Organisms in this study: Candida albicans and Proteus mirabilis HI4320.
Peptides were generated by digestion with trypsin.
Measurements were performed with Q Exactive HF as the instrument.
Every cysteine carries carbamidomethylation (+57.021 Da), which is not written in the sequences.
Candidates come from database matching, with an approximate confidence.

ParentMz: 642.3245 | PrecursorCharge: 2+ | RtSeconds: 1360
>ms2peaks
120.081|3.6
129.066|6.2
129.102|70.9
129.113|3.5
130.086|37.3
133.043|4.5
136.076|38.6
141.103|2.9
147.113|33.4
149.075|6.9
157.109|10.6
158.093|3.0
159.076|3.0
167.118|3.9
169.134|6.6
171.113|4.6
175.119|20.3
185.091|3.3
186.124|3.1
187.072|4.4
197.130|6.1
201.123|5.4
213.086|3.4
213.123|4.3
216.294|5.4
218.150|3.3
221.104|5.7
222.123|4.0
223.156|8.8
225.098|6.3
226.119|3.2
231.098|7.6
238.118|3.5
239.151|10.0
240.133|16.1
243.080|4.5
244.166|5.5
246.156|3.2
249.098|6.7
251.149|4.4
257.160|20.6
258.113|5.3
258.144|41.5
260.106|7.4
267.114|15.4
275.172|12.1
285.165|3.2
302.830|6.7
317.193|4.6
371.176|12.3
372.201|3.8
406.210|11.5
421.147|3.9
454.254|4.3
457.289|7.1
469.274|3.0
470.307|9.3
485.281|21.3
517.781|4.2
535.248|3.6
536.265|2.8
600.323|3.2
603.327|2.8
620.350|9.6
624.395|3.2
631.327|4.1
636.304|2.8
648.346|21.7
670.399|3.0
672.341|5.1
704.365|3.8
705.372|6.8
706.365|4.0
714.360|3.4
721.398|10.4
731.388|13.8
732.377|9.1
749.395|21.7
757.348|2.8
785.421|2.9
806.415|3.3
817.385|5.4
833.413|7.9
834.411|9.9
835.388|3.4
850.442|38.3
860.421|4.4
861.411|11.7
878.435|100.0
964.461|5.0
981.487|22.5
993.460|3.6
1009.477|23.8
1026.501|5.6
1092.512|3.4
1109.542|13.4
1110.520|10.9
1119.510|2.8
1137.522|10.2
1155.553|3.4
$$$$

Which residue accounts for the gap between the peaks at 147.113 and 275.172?
Gap 128.059: glutamine (Q), residue mass 128.059.

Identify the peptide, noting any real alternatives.
* RQSLYTEMQK (prob. 99%)

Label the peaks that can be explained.
129.102 y1-H2O+ | 129.113 a1+ | 130.086 y1-NH3+ | 136.076 imm Y | 147.113 y1+ | 201.123 SL internal | 213.086 TE-H2O internal | 231.098 TE internal | 257.160 y2-H2O+ | 258.144 y2-NH3+ | 260.106 MQ internal | 275.172 y2+ | 285.165 b2+ | 372.201 b3+ | 406.210 y3+ | 457.289 a4+ | 485.281 b4+ | 535.248 y4+ | 620.350 a5+ | 631.327 b5-NH3+ | 636.304 y5+ | 648.346 b5+ | 721.398 a6+ | 731.388 b6-H2O+ | 732.377 b6-NH3+ | 749.395 b6+ | 850.442 a7+ | 860.421 b7-H2O+ | 861.411 b7-NH3+ | 878.435 b7+ | 981.487 a8+ | 1009.477 b8+ | 1109.542 y9-H2O+ | 1110.520 y9-NH3+ | 1119.510 b9-H2O+ | 1137.522 b9+

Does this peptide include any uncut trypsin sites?
1 altogether: after R1.